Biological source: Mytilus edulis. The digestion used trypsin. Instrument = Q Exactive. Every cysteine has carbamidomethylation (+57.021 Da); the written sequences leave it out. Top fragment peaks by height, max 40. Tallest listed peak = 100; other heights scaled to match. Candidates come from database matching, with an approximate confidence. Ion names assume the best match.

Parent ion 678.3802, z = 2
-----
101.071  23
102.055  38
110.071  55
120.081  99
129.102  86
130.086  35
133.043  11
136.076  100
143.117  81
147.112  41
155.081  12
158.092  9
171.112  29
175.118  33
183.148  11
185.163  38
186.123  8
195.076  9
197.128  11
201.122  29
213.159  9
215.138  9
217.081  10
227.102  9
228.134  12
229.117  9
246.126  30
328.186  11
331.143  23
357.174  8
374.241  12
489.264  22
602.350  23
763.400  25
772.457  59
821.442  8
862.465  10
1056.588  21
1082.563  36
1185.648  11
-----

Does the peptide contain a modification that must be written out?
No, there is none to report.

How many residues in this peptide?
13 residues in total.

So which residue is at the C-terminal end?
That is lysine (K).

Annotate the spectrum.
ion	m/z
y1-H2O	129.102
a2	143.117
y7	772.457
y1	147.112
immonium E	102.055
y1-NH3	130.086
b2	171.112
immonium Q	101.071
y5	602.350
y4	489.264
y10	1056.588
y3	374.241
y11	1185.648
b4	357.174

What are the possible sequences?
1. GIEGNLGLLDQVK (confidence 99%)

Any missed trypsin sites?
Zero.

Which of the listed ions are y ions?
y1, y3, y4, y5, y7, y10 and y11.

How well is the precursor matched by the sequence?
Error +0.2 ppm vs. calculated m/z 678.3801.

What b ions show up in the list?
b2 and b4.